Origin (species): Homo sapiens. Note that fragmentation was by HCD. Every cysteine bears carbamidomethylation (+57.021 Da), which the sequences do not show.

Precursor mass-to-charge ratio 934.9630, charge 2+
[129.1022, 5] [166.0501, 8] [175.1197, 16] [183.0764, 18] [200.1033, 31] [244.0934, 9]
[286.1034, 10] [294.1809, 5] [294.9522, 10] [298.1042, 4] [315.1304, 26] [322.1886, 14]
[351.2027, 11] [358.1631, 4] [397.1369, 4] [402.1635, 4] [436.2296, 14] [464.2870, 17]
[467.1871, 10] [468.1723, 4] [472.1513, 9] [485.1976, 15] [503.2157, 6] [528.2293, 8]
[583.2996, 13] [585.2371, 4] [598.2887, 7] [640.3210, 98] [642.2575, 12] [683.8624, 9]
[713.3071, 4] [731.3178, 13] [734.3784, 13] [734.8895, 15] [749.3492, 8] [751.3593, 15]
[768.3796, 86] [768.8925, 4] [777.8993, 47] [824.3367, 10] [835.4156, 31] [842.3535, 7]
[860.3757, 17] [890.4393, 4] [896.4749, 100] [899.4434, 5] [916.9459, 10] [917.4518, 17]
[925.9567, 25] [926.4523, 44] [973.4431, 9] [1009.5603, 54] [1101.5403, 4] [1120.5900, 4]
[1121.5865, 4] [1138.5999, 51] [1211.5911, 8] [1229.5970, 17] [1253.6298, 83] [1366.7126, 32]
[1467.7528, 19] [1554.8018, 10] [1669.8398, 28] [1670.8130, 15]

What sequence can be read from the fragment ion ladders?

Neutral precursor mass: 1867.911 Da, from m/z 934.9630 at charge 2+.

y ions: C-terminus first, starting mass water plus a proton (19.018):
y1 175.1197: +156.1019 = R
y2 322.1886: +147.0689 = F
y3 436.2296: +114.0410 = N
y4 583.2996: +147.0700 = F
y5 640.3210: +57.0214 = G
y6 768.3796: +128.0586 = Q
y7 896.4749: +128.0953 = K
y8 1009.5603: +113.0854 = L/I
y9 1138.5999: +129.0396 = E
y10 1253.6298: +115.0299 = D
y11 1366.7126: +113.0828 = L/I
y12 1467.7528: +101.0402 = T
y13 1554.8018: +87.0490 = S
y14 1669.8398: +115.0380 = D
MH+ minus the last y ion: 199.08 = a gap (could be A + Q, in either order)

We read the b series from the N-terminus, starting from a proton (1.007):
b2 200.1033: +199.0960 = a gap (could be A + Q, in either order)
b3 315.1304: +115.0271 = D
b4 402.1635: +87.0331 = S
b5 503.2157: +101.0522 = T
b7 731.3178: +228.1021 = a gap (could be D + L/I, or E + V, or M + P, or N + N, in either order)
b8 860.3757: +129.0579 = E
b9 973.4431: +113.0674 = L/I
b10 1101.5403: +128.0972 = K
b11 1229.5970: +128.0567 = Q

Reading, N- to C-terminus: [gap 199.0960]DSTLDELKQGFNFR (unresolved stretches are given as masses). Read L as L or I.

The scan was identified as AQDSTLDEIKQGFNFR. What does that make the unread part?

AQ accounts for the 199.0960 gap (calc. 199.096).
Total: 1867.906 Da calculated, 1867.911 Da from the precursor.

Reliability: 0.99
Fragment ions: 175.1197 [y1], 183.0764 [b2-NH3], 200.1033 [b2], 244.0934 [QD internal], 298.1042 [b3-NH3], 315.1304 [b3], 322.1886 [y2], 358.1631 [LDE internal], 402.1635 [b4], 436.2296 [y3], 485.1976 [b5-H2O], 503.2157 [b5], 583.2996 [y4], 598.2887 [b6-H2O], 640.3210 [y5], 683.8624 [y11²⁺], 713.3071 [b7-H2O], 731.3178 [b7], 734.3784 [y12²⁺], 751.3593 [y6-NH3], 768.3796 [y6], 768.8925 [y13-H2O²⁺], 777.8993 [y13²⁺], 835.4156 [y14²⁺], 842.3535 [b8-H2O], 860.3757 [b8], 890.4393 [y15-H2O²⁺], 896.4749 [y7], 899.4434 [y15²⁺], 925.9567 [precursor-H2O²⁺], 926.4523 [precursor-NH3²⁺], 973.4431 [b9], 1009.5603 [y8], 1101.5403 [b10], 1120.5900 [y9-H2O], 1121.5865 [y9-NH3], 1138.5999 [y9], 1211.5911 [b11-H2O], 1229.5970 [b11], 1253.6298 [y10], 1366.7126 [y11], 1467.7528 [y12], 1554.8018 [y13], 1669.8398 [y14]